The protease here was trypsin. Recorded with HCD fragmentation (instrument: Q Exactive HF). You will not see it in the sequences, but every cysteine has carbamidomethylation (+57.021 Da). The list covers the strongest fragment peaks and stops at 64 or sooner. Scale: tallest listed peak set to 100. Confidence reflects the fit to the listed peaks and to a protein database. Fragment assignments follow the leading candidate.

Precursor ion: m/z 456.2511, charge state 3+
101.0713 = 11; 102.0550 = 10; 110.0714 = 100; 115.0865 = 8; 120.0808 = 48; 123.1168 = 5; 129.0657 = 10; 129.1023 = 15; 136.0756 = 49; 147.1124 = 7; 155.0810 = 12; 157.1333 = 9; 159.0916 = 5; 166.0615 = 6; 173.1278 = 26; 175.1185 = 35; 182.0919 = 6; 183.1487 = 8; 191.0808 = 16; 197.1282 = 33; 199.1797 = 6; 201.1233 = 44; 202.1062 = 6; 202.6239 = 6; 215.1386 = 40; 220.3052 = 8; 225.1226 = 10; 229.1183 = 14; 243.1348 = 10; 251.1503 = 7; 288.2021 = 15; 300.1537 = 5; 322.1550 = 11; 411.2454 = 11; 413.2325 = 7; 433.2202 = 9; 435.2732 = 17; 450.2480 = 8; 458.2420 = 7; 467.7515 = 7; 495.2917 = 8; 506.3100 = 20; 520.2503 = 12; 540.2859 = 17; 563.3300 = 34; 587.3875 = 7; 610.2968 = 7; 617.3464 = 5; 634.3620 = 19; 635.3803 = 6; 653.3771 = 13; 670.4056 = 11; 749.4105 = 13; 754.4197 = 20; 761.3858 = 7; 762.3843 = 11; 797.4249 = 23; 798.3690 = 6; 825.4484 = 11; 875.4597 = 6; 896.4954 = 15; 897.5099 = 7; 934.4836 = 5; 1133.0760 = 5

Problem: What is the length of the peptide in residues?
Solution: 12 residues.

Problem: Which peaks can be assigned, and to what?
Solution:
a1+	102.0550
H immonium	110.0714
y1+	175.1185
a2+	215.1386
b2-H2O+	225.1226
b2+	243.1348
internal DIA	300.1537
y3+	411.2454
y7++	413.2325
precursor-H2O+++	450.2480
y4+	540.2859
y5+	653.3771
y6+	754.4197
y7+	825.4484
y8+	896.4954

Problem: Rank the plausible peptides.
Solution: EIDIAATLEHVR
How sure: 99%
Probably co-isolated: QALHSLELHYQAFLR, charge 4, m/z 457.25; its peaks: y2+ 288.2021, y3+ 435.2732, y4+ 506.3100, y5+ 634.3620, y6+ 797.4249, y7+ 934.4836